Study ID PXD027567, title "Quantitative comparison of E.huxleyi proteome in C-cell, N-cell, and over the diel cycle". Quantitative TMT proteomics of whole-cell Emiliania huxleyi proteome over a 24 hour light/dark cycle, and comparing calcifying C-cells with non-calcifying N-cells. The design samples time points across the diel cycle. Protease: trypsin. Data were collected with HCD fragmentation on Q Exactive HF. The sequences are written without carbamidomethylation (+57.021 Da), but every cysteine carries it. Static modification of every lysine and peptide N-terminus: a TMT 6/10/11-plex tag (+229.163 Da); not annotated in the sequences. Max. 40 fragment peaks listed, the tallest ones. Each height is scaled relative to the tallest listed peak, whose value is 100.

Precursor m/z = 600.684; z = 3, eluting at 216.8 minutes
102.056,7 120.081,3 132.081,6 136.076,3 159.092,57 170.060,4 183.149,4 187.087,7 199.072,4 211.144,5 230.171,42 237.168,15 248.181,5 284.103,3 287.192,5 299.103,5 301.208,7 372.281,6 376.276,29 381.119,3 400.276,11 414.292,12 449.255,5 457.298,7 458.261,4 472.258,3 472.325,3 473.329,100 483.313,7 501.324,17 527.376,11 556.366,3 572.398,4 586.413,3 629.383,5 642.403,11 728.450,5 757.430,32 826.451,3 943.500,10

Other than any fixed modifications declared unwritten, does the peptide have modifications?
None.

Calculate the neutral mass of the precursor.
From (m/z − 1.00728) × 3 we get 1799.030 Da.

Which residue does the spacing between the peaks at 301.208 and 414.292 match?
The gap is 113.084, which matches leucine or isoleucine (L/I), residue mass 113.084.

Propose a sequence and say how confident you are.
AILDDWEAALPK - high

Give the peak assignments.
473.33 (y2) | 159.09 (W immonium) | 230.17 (intact tag) | 757.43 (b5) | 376.28 (y1) | 237.17 (y2²⁺) | 414.29 (b2) | 527.38 (b3) | 642.40 (b4) | 102.06 (E immonium) | 301.21 (b1) | 211.14 (int. LP) | 183.15 (int. LP-CO) | 586.41 (y3)